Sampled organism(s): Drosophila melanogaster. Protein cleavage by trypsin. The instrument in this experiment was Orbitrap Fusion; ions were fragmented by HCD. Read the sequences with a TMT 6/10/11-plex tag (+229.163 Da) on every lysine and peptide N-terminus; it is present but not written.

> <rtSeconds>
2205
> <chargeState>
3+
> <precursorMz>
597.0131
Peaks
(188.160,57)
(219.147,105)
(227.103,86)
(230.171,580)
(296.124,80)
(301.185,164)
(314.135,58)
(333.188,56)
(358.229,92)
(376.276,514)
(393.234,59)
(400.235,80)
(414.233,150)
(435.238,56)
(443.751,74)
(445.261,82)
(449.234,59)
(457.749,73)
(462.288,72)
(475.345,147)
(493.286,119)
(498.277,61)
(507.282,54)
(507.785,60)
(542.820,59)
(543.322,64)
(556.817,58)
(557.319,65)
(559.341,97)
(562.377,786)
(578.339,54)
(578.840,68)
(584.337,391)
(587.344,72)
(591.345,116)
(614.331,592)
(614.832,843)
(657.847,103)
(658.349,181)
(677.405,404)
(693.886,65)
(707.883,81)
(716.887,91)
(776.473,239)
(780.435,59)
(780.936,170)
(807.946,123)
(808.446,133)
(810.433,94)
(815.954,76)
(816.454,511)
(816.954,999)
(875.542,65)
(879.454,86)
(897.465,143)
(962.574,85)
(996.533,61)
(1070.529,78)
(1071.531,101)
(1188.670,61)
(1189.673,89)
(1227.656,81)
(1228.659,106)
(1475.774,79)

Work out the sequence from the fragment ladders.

Precursor m/z 597.0131, charge 3+, neutral mass 1788.017 Da.

y ions: C-terminus first, starting mass water plus a proton (19.018):
y1 376.276: +357.258 = K(+229.16)
y2 475.345: +99.069 = V
y3 562.377: +87.032 = S
y4 677.405: +115.028 = D
y5 776.473: +99.068 = V
y6 875.542: +99.069 = V
y7 962.574: +87.032 = S
y9 1188.670: +226.096 = a gap, perhaps E + P
Gap from the last y ion to MH+: 600.35 = a stretch of undetermined residues

With a proton (1.007) as the starting point, the b ladder from the N-terminus reads:
b ion 358.229: +357.222 = a gap, perhaps Q, or A + G, after taking off the terminal +229.16
b ion 445.261: +87.032 = S
b ion 1227.656: +782.395 = a stretch of undetermined residues
(MH+ - H2O) less the final b ion: 543.36 = a stretch of undetermined residues

Across the two ladders, b 445.261 to the complement of y 1188.670: 156.10 = R

So far the sequence reads [357.222 Da]SR[226.096 Da]SVVDSVK, with masses in place of the unread parts.

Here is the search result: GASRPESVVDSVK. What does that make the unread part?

The gap of 357.222 is (tmt)-GA, calculated 357.222.
The gap of 226.096 is PE, calculated 226.095.
Total: 1788.015 Da calculated, 1788.017 Da from the precursor.

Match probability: 0.99
What each peak is:
int. PE 227.10
whole tag 230.17
int. PES-H2O 296.12
b4^2 301.19
int. PES 314.14
b2 358.23
y1 376.28
b6^2 414.23
b3 445.26
b7-NH3^2 449.23
b7^2 457.75
y2 475.35
b8-H2O^2 498.28
b8^2 507.28
b8^2 isotope 507.79
b9^2 556.82
b9^2 isotope 557.32
y3 562.38
b4-NH3 584.34
b10^2 614.33
b10^2 isotope 614.83
b11^2 657.85
y4 677.41
y5 776.47
b6-NH3 810.43
y6 875.54
b7-NH3 897.47
y7 962.57
b8-NH3 996.53
y9 1188.67
y9 isotope 1189.67
b10 1227.66
b10 isotope 1228.66